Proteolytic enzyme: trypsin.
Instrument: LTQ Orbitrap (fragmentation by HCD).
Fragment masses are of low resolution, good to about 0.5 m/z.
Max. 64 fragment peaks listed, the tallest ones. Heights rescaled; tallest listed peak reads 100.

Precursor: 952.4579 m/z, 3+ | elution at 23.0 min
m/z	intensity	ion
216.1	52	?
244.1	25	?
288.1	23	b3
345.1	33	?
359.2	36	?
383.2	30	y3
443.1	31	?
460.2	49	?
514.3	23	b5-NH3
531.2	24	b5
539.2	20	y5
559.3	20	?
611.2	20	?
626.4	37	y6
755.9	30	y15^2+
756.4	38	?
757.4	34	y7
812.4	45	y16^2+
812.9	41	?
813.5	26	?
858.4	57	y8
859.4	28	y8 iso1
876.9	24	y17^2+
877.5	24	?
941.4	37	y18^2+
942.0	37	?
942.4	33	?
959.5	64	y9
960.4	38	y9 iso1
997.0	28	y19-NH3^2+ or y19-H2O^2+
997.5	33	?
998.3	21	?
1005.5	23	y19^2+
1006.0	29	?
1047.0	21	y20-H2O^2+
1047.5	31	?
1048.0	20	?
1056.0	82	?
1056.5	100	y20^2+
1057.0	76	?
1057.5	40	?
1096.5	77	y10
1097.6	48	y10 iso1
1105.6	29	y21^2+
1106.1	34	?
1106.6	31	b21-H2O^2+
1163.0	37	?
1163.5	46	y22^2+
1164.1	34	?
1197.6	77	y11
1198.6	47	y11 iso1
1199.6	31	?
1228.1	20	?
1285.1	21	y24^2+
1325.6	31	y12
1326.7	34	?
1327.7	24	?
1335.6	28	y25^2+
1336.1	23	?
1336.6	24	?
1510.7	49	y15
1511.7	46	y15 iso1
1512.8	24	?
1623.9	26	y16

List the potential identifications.
#1 SVTNEDVTQEELGGAKTHTTMSGVAHR, probability 99%

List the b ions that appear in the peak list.
b3 and b5.

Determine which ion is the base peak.
mz=1056.5; ion=y20^2+; description=the last 20 residues (TQEELGGAKTHTTMSGVAHR), charge 2+